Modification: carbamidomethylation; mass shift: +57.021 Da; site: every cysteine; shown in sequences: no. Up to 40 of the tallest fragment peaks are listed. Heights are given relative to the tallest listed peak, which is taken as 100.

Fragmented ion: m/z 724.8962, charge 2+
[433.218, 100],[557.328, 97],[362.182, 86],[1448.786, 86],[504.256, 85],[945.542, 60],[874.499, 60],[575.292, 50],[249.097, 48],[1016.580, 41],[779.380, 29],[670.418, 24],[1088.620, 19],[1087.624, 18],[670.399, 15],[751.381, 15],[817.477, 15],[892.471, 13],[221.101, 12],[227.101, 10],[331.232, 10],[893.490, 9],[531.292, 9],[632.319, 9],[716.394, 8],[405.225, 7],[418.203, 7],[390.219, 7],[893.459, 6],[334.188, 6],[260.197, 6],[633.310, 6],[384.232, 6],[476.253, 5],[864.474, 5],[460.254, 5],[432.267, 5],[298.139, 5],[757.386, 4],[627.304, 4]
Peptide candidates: {"(-18.01)-EHLAAAGFLPEALK": "75%"}
Identified fragments: y2 = 260.197, y3 = 331.232, y5 = 557.328, y6 = 670.418, y7 = 817.477, y8 = 874.499, y9 = 945.542, y10 = 1016.580, y11 = 1087.624, b2 = 249.097, b3 = 362.182, b4 = 433.218, b5 = 504.256, b6 = 575.292, b7 = 632.319, b8 = 779.380, b9 = 892.471, a2 = 221.101, a3 = 334.188, a4 = 405.225, a9 = 864.474, precursor-NH3^2 = 716.394, precursor = 1448.786, internal PE = 227.101, internal PEA = 298.139, y11 13C = 1088.620

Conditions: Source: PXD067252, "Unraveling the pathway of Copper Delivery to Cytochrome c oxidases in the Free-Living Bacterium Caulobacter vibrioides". The specimen is from Caulobacter vibrioides NA1000. The sample: strain: NA1000; material: whole cells. Digest: trypsin. Acquired on timsTOF Pro.